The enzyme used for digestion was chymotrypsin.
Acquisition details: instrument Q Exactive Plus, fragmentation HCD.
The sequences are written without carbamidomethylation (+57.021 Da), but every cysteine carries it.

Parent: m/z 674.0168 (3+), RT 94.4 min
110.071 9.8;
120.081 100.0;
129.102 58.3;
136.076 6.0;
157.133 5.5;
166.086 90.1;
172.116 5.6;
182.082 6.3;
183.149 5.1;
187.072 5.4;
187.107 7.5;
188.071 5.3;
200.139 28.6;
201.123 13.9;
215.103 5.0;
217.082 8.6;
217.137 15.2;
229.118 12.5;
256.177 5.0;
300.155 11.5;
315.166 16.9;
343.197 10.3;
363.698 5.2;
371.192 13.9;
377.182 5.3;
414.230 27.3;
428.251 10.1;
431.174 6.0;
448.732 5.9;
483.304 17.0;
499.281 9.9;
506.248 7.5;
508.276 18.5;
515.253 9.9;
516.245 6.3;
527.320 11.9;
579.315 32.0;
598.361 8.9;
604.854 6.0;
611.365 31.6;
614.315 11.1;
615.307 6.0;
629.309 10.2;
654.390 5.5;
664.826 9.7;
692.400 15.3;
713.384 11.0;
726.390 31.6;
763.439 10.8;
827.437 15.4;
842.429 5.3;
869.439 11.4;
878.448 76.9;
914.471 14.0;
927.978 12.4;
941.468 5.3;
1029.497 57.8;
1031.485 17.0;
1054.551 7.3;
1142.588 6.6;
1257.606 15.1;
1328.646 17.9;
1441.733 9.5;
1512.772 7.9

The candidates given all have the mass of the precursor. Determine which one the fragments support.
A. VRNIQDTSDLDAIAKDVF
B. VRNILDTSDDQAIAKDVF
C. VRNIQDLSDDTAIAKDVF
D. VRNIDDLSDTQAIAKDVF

VRNIQDTSDLDAIAKDVF, candidate A. The matched b and y ions number 22 for A, 15 for B, 18 for C and 15 for D.

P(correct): 0.99
What each peak is: 120.08 [b2-NH3²⁺], 166.09 [y1], 187.07 [int(DA)], 187.11 [int(DV-CO)], 200.14 [int(AK)], 201.12 [int(DL-CO)], 215.10 [int(DV)], 217.08 [int(DT)], 229.12 [int(DL)], 256.18 [b2], 300.16 [int(LDA)], 315.17 [int(AKD)], 343.20 [int(KDV)], 363.70 [b6²⁺], 371.19 [int(DAIA)], 428.25 [int(IAKD)], 448.73 [b8-H2O²⁺], 483.30 [b4], 506.25 [b9-H2O²⁺], 508.28 [y4], 515.25 [b9²⁺], 579.32 [y5], 611.37 [b5], 629.31 [b11²⁺], 664.83 [b12²⁺], 692.40 [y6], 726.39 [b6], 763.44 [y7], 827.44 [b7], 869.44 [b16-H2O²⁺], 914.47 [b8], 927.98 [b17²⁺], 1029.50 [b9], 1142.59 [b10], 1257.61 [b11], 1328.65 [b12], 1441.73 [b13], 1512.77 [b14]